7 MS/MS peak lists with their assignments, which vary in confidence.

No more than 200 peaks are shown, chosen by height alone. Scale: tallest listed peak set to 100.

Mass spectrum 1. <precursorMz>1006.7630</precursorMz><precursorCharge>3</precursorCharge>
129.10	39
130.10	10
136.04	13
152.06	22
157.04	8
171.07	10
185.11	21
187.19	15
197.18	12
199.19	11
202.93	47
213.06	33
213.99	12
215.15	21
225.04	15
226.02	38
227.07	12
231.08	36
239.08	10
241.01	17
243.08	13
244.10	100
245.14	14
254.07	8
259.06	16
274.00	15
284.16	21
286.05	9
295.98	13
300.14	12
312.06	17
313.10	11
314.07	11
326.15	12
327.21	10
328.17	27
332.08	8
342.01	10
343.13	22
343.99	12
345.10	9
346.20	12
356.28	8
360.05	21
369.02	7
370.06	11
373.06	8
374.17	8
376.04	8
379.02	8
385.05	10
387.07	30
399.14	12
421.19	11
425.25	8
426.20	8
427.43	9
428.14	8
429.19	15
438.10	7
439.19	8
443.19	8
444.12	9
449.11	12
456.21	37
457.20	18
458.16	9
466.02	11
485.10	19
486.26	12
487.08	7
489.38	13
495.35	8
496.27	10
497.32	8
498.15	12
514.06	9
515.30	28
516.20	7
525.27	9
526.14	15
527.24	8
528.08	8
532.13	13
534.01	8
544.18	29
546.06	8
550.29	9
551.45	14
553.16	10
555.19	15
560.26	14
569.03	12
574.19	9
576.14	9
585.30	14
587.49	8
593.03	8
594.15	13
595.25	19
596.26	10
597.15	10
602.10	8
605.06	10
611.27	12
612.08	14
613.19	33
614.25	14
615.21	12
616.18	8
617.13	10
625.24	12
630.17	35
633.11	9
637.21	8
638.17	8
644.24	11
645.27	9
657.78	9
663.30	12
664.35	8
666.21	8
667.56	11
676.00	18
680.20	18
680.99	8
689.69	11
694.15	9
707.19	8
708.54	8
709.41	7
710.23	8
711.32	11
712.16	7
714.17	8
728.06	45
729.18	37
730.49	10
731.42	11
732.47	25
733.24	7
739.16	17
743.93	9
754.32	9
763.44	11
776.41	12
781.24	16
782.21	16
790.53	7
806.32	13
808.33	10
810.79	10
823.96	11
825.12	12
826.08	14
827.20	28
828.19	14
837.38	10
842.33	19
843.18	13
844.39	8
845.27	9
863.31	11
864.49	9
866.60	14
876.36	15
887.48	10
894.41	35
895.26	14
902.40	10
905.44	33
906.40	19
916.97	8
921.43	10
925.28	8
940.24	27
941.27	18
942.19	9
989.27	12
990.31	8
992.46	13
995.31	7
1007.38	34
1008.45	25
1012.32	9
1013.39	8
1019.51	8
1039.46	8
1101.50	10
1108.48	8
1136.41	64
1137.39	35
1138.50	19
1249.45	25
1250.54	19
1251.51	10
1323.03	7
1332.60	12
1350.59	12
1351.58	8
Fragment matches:
  826.08 y6
  925.28 y7 +V
  444.12 b5
  680.20 b7 +VH
  781.24 b8 +T
  894.41 b9 +L
  1136.41 b11 +LE
  1249.45 b12 +I
  1350.59 b13 +T
  676.00 b13++
  202.93 y2-H3PO4
  728.06 y6-H3PO4
  827.20 y7-H3PO4
  940.24 y8-H3PO4
  1039.46 y9-H3PO4
  613.19 y5-H3PO4 or y11-H3PO4++
  828.19 y7-H3PO4 iso1
  895.26 b9 iso1
  941.27 y8-H3PO4 iso1
  1250.54 b12 iso1
  1351.58 b13 iso1
Rank 1: GSSPDVHTLLEITEESDAVLVDKS(ph)DS(ph)D, probability 99%
Modified residues: phosphorylation on S24 and phosphorylation on S26 | Cleavages seen: 9 of 26 | Protein match: Caveolae-associated protein 1 (Cavin1, O54724) | Location: 366-392 | Organism: Mus musculus | Order not fixed by the main ion series: G1-D5, V6-H7, L10-E11, E14-L20, D22-D27

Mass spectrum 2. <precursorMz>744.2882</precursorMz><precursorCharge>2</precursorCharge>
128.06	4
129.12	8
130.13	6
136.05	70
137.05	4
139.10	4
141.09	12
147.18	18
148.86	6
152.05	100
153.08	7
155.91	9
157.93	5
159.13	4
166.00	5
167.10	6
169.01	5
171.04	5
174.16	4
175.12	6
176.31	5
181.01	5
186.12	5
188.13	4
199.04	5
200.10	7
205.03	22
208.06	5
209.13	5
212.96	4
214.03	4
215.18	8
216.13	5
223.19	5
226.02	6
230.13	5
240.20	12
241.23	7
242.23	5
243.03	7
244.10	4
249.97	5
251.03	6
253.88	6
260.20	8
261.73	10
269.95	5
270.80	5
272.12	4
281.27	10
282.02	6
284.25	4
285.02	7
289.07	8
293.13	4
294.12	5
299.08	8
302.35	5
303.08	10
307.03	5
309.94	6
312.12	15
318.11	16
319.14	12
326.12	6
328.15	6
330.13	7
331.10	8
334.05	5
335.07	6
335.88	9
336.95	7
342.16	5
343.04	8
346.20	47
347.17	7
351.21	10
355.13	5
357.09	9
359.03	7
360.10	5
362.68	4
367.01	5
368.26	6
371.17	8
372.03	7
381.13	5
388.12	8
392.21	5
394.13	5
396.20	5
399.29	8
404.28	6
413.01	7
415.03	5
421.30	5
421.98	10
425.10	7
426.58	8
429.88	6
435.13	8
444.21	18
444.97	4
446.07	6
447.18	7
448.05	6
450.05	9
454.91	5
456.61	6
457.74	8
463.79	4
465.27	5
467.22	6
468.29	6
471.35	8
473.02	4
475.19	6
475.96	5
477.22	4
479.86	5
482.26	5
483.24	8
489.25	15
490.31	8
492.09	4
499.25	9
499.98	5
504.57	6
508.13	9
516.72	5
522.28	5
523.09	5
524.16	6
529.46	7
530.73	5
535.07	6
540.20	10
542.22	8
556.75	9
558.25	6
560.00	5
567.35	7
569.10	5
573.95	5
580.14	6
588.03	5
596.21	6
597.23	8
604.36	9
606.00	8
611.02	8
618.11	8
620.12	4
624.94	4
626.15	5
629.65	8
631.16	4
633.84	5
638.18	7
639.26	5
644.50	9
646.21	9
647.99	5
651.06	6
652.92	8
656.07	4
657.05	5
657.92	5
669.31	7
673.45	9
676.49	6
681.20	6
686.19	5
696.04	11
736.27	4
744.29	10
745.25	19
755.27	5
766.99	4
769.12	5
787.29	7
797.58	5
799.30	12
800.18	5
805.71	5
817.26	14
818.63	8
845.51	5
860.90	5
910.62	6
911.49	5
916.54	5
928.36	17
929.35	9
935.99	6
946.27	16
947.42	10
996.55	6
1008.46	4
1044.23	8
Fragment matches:
  147.18 y1 +K
  260.20 y2 +L
  388.12 y3 +Q
  489.25 y4 +T
  604.36 y5 +D
  331.10 b2 +S(ph)Y
  444.21 b3 +L
  371.17 y3-NH3
  471.35 y4-H2O
  673.45 y6-H3PO4
  346.20 b3-H3PO4
  475.19 b4-H3PO4
  303.08 a2
  136.05 immonium Y
Rank 1: S(ph)YLEGSS(ph)DTQLK, probability 95%
Modified residues: phosphorylation on S1 and phosphorylation on S7 | Cleavages seen: 7 of 11 | Protein match: Probable ATP-dependent RNA helicase DDX20 (Ddx20, Q9JJY4) | Location: 673-684 | Organism: Mus musculus | Order not fixed by the main ion series: S1-Y2, E4-S7

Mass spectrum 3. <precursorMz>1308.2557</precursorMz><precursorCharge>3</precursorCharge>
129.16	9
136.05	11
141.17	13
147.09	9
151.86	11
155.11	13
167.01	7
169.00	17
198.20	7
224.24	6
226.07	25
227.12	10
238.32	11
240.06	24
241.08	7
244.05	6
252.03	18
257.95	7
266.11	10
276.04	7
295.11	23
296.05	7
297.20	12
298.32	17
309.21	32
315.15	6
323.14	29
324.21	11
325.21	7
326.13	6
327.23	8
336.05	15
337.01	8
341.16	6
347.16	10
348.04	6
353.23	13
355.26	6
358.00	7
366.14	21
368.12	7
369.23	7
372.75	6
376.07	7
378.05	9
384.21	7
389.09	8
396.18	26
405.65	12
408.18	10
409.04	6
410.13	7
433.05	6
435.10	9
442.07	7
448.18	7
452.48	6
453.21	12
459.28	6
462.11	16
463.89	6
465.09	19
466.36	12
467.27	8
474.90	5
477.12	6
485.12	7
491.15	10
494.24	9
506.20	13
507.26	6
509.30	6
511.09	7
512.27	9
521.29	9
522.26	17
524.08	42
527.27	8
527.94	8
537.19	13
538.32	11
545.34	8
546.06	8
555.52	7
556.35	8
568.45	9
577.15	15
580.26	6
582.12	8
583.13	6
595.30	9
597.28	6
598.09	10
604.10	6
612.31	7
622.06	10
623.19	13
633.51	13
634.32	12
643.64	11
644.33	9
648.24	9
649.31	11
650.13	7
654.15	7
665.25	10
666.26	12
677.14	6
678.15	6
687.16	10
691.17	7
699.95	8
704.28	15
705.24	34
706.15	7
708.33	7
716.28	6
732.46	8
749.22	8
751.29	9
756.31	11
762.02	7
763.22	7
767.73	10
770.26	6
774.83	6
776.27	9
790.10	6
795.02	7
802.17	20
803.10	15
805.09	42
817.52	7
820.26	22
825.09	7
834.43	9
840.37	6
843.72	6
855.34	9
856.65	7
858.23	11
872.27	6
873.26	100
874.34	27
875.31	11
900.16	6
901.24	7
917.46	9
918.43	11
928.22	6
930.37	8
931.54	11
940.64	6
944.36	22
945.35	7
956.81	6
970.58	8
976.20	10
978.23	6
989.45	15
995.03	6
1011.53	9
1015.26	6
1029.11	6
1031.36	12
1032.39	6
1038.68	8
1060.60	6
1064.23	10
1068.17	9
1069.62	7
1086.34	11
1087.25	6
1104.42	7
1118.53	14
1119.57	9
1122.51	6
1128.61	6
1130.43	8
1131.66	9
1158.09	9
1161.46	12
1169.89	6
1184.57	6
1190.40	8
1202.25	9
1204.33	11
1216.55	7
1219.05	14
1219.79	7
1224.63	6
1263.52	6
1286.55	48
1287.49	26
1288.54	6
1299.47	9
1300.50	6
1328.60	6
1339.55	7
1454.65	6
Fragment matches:
  147.09 y1 +K
  347.16 y3 +AE
  462.11 y4 +D
  648.24 y6 +GE
  705.24 y7 +G
  353.23 y7++
  776.27 y8 +A
  873.26 y9 +P
  944.36 y10 +A
  1031.36 y11 +S
  1118.53 y12 +S
  1286.55 y14 +PA
  756.31 y17++ +GPA
  805.09 y18++ +P
  1299.47 y29++
  336.05 b3 +S(ph)PA
  1086.34 b12
  855.34 y9-H2O
  1339.55 y15-H2O
  167.01 b2-H3PO4
  309.21 b4-H3PO4
  396.18 b5-H3PO4
  524.08 b7-H3PO4
  749.22 b9-H3PO4
  820.26 b10-H3PO4
  901.24 b10-NH3
  917.46 b11-H3PO4
  706.15 y7 iso1
  874.34 y9 iso1
  945.35 y10 iso1
  1032.39 y11 iso1
  1087.25 b12 iso1
  1119.57 y12 iso1
  1287.49 y14 iso1
Rank 1: S(ph)PAASGAPQAPAPAALLAGS(ph)PGGDAAPGPAPASSAPAGGEDAEK, probability 95%
Modified residues: phosphorylation on S1 and phosphorylation on S20 | Cleavages seen: 16 of 43 | Protein match: Y-box-binding protein 3 (Ybx3, Q9JKB3) | Location: 33-76 | Organism: Mus musculus | Order not fixed by the main ion series: S1-A3, A4-A12, P13-A15, L16-A26, G28-A30, P31-A32, G39-E40, A42-E43

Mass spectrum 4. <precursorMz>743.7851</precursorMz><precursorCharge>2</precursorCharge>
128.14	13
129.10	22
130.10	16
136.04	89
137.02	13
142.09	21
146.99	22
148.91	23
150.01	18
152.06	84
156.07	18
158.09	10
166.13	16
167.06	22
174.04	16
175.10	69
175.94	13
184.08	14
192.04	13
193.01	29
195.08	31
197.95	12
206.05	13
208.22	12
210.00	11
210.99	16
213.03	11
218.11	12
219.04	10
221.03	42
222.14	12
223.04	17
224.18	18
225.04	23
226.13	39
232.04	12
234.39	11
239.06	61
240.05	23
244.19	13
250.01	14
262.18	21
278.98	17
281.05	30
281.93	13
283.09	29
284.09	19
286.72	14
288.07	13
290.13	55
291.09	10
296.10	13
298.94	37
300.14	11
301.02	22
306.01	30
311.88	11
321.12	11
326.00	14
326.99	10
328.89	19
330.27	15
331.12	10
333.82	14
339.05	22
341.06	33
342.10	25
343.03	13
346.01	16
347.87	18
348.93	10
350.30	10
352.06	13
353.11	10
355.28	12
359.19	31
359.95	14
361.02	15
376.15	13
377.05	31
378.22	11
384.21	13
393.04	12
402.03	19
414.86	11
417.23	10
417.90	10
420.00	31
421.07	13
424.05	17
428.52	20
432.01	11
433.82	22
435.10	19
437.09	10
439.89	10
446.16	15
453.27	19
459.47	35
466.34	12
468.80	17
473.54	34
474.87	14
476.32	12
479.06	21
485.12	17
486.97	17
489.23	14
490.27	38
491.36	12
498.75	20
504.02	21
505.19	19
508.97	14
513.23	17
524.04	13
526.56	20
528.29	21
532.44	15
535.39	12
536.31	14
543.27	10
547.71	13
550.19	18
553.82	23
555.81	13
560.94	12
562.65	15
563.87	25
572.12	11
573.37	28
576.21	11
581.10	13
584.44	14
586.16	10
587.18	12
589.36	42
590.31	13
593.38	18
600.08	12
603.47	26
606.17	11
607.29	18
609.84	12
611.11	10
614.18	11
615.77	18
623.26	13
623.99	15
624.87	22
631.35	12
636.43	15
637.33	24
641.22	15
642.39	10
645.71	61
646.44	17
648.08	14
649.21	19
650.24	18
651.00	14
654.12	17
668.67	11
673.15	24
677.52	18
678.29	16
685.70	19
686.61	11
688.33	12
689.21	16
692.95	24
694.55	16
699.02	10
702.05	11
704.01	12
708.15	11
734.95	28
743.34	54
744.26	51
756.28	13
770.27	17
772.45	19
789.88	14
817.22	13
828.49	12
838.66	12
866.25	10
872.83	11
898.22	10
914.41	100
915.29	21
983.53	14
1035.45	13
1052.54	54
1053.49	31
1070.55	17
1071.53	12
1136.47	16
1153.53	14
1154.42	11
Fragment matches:
  175.10 y1 +R
  290.13 y2 +D
  490.27 y4 +AE
  589.36 y5 +V
  688.33 y6 +V
  914.41 y8 +PE
  239.06 b2 +HT
  898.22 b7
  221.03 b2-H2O
  734.95 precursor-H2O++
  491.36 y4 iso1
  590.31 y5 iso1
  915.29 y8 iso1
Rank 1: HTS(ph)S(ph)PEVVAEDR, probability 75% / HT(ph)SS(ph)PEVVAEDR, probability 15%
Protein match: Rho family-interacting cell polarization regulator 1 (Ripor1, Q68FE6) | Location: 872-883 | Organism: Mus musculus

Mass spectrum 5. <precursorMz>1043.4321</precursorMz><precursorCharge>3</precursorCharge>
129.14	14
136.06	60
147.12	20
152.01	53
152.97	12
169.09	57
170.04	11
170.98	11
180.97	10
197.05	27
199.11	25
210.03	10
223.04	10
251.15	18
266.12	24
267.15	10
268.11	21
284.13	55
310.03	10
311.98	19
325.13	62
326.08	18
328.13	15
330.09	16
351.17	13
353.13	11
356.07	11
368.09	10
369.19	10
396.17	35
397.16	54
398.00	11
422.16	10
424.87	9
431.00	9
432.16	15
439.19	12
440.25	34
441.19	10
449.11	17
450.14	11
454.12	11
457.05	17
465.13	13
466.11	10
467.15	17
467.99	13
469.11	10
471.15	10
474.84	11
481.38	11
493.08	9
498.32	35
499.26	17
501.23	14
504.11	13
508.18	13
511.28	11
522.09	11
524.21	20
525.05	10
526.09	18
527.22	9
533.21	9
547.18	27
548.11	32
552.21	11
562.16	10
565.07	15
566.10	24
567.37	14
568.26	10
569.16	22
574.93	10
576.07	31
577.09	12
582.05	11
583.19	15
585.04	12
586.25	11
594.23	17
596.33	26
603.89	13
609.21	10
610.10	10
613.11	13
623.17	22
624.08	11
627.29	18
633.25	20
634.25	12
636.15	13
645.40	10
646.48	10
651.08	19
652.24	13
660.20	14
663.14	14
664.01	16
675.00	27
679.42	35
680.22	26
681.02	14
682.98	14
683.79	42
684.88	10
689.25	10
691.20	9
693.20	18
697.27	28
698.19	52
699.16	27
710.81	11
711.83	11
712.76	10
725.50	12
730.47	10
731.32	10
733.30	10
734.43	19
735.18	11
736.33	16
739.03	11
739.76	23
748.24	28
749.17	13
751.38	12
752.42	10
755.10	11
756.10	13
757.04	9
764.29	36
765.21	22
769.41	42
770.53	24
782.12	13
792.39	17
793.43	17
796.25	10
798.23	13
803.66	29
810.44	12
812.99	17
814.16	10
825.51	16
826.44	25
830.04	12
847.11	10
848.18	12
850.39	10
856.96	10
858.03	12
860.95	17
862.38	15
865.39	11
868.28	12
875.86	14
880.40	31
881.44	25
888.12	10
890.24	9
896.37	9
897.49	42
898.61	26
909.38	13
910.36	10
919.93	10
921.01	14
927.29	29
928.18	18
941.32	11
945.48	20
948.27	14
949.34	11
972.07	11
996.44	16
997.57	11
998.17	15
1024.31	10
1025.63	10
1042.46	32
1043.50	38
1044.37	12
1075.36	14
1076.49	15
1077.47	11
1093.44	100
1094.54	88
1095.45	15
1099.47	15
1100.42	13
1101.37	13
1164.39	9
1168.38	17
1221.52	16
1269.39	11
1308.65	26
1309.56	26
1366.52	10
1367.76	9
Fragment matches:
  147.12 y1 +K
  284.13 y2 +H
  397.16 y3 +L
  498.32 y4 +T
  627.29 y5 +E
  698.19 y6 +A
  769.41 y7 +A
  897.49 y8 +Q
  996.44 y9 +V
  1093.44 y10 +P
  1221.52 y12 +GA
  972.07 y17++
  1101.37 y20++ +DGS
  328.13 b3 +TPE
  457.05 b4 +E
  594.23 b5 +H
  651.08 b6 +G
  764.29 b7 +L
  927.29 b8 +Y
  1099.47 b10 +DG
  1366.52 b25++
  136.06 immonium Y
  398.00 y3 iso1
  699.16 y6 iso1
  765.21 b7 iso1
  770.53 y7 iso1
  898.61 y8 iso1
  928.18 b8 iso1
  997.57 y9 iso1
  1094.54 y10 iso1
  1100.42 b10 iso1
Rank 1: TPEEHGLYDGST(ph)DEES(ph)GAPVQAAETLHK, probability 45% / TPEEHGLYDGS(ph)T(ph)DEESGAPVQAAETLHK, probability 25% / TPEEHGLYDGS(ph)TDEES(ph)GAPVQAAETLHK, probability 25%
Protein match: DNA repair protein XRCC4 (Xrcc4, Q924T3) | Location: 220-247 | Organism: Mus musculus

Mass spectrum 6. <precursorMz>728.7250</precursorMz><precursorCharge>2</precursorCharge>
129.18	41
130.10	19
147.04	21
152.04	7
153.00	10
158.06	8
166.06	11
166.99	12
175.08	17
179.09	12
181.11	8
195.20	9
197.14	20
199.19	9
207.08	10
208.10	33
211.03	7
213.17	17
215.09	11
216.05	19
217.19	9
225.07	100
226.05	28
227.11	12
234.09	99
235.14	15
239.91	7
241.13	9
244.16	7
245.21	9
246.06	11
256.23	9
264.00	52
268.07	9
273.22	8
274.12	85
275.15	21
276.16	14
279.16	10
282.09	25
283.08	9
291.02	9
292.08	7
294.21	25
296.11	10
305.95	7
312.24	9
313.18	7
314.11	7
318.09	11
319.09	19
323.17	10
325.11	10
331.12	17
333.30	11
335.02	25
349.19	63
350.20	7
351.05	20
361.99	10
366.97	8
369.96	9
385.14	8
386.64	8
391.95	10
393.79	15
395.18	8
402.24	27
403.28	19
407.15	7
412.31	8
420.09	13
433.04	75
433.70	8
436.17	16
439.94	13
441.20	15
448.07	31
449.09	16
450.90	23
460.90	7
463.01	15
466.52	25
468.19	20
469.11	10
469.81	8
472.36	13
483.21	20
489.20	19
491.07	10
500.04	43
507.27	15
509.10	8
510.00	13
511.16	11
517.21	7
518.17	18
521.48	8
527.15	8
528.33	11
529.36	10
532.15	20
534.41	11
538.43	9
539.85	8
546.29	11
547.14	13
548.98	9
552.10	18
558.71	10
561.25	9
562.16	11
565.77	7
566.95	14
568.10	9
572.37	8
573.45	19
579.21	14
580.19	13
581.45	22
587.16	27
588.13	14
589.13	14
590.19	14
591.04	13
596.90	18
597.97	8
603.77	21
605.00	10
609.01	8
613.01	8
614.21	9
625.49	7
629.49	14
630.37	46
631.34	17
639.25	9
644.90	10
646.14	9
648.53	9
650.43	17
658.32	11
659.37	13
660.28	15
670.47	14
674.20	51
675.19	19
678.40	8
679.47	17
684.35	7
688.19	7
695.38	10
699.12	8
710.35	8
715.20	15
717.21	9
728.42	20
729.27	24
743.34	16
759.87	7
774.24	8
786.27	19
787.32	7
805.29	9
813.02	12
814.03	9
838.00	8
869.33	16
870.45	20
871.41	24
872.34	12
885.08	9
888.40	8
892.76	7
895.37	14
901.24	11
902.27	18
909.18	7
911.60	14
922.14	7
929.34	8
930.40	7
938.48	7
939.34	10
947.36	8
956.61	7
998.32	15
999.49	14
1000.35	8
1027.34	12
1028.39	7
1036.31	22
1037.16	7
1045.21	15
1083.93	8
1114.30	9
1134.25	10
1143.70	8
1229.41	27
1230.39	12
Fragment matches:
  147.04 y1 +K
  234.09 y2 +S
  349.19 y3 +D
  448.07 y4 +V
  674.20 y6 +PE
  225.07 b2 +SH
  129.18 y1-H2O
  743.34 y7-H3PO4
  1134.25 y10-H3PO4
  207.08 b2-H2O
  351.05 b4-H3PO4
  518.17 b5-H3PO4
  197.14 a2
  350.20 y3 iso1
  675.19 y6 iso1
Rank 1: SHS(ph)GS(ph)S(ph)PEVDSK, probability 98%
Modified residues: phosphorylation on S3, phosphorylation on S5 and phosphorylation on S6 | Cleavages seen: 6 of 11 | Protein match: Serine/arginine repetitive matrix protein 2 (Srrm2, Q8BTI8) | Location: 1533-1544 | Organism: Mus musculus | Order not fixed by the main ion series: S1-H2, S3-S6, P7-E8

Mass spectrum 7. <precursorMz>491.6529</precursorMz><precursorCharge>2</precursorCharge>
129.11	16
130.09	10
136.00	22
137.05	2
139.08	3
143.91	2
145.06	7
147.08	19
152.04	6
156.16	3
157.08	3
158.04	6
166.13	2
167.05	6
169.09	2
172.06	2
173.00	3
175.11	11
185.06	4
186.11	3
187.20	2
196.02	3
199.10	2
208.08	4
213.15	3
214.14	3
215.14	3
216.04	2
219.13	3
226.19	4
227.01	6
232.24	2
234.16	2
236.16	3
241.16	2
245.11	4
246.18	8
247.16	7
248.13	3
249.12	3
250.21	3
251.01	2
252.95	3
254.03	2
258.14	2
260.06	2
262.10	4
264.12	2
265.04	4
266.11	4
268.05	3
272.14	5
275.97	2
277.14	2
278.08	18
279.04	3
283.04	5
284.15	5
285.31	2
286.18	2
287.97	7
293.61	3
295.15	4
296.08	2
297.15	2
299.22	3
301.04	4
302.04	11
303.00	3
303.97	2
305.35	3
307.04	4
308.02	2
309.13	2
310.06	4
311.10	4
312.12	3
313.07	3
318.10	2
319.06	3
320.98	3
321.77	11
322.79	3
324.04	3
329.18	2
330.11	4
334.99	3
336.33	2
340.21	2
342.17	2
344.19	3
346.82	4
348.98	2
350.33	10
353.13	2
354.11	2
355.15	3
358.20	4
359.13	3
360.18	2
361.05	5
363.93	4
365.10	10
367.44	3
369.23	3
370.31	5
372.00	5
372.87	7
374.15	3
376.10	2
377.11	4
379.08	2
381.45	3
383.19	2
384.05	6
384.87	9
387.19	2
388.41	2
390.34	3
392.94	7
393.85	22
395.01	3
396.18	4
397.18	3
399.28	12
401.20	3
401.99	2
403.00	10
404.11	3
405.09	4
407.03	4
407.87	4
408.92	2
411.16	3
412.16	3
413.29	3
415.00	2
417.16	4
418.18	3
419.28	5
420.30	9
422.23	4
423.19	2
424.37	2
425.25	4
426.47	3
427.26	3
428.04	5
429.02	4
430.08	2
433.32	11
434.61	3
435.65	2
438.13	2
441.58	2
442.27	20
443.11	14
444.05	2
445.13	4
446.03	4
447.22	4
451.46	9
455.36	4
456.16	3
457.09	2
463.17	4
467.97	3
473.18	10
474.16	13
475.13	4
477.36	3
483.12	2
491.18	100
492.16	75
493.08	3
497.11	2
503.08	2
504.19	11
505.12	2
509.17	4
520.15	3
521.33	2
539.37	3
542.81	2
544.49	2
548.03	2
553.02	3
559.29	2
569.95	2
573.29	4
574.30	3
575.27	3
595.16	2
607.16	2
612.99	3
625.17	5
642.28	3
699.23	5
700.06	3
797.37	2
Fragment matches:
  147.08 y1 +K
  278.08 y2 +M
  407.03 y3 +E
  504.19 y4 +P
  145.06 b2 +SG
  129.11 y1-H2O
  607.16 b6-H3PO4
  505.12 y4 iso1
Rank 1: SGS(ph)S(ph)PEMK, probability 90% / S(ph)GSS(ph)PEMK, probability 10%
Modified residues: phosphorylation on S3 and phosphorylation on S4 | Cleavages seen: 5 of 7 | Protein match: Serine/arginine repetitive matrix protein 2 (Srrm2, Q8BTI8) | Location: 1554-1561 | Organism: Mus musculus | Order not fixed by the main ion series: S1-G2

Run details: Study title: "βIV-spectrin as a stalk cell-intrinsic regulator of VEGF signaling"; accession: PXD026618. The sample was sourced from Mus musculus. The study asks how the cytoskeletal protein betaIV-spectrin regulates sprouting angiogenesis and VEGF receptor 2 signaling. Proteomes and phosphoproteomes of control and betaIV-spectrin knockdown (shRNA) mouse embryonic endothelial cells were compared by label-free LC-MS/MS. MS/MS acquired on Orbitrap Fusion Lumos. Fragment tolerance: 0.5 m/z.